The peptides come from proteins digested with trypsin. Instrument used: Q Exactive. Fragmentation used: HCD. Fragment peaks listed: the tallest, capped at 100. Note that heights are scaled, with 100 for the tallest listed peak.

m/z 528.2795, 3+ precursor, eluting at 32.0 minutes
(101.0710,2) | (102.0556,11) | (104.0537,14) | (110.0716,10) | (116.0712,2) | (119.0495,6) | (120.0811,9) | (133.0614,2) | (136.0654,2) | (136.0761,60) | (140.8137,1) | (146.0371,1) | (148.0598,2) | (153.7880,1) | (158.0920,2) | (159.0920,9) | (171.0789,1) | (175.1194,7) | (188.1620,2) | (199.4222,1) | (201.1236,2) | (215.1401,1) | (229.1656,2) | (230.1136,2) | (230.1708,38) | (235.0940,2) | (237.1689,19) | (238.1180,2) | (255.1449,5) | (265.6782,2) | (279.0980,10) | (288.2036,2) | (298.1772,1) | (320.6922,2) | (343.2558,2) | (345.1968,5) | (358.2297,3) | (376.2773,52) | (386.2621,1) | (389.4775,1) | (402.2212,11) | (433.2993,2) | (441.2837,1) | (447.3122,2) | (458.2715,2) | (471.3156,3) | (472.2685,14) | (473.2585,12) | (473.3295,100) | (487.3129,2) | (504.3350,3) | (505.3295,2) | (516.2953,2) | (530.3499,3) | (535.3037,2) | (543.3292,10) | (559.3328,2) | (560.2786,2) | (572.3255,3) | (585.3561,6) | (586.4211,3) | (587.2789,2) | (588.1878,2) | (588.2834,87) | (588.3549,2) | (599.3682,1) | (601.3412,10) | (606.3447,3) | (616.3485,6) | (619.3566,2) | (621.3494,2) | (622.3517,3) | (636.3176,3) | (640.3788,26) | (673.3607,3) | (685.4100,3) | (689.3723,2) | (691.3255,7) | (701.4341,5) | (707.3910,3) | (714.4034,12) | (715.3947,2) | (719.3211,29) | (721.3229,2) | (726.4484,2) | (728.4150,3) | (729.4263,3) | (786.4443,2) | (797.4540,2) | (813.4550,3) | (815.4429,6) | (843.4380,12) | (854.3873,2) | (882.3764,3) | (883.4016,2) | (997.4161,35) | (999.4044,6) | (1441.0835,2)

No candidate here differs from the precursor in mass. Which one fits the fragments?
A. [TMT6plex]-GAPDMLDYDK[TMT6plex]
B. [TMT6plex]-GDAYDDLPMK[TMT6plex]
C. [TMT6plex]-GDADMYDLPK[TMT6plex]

Answer: C ([TMT6plex]-GDADMYDLPK[TMT6plex]). Count of matched b and y ions: 2 for A, 4 for B and 11 for C.

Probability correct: 0.99
Peak labels: 376.2773 -> y1, 473.3295 -> y2, 237.1689 -> y2++, 586.4211 -> y3, 701.4341 -> y4, 402.2212 -> b2, 473.2585 -> b3, 588.2834 -> b4, 719.3211 -> b5, 882.3764 -> b6, 997.4161 -> b7, 691.3255 -> a5, 279.0980 -> int(YD), 104.0537 -> immonium M, 136.0761 -> immonium Y, 230.1708 -> tag ion
Likely interfering peptide: [TMT6plex]-NQLEEVPSALPR (3+), giving 175.1194 -> y1, 543.3292 -> y5, 585.3561 -> b3, 640.3788 -> y6, 714.4034 -> b4, 843.4380 -> b5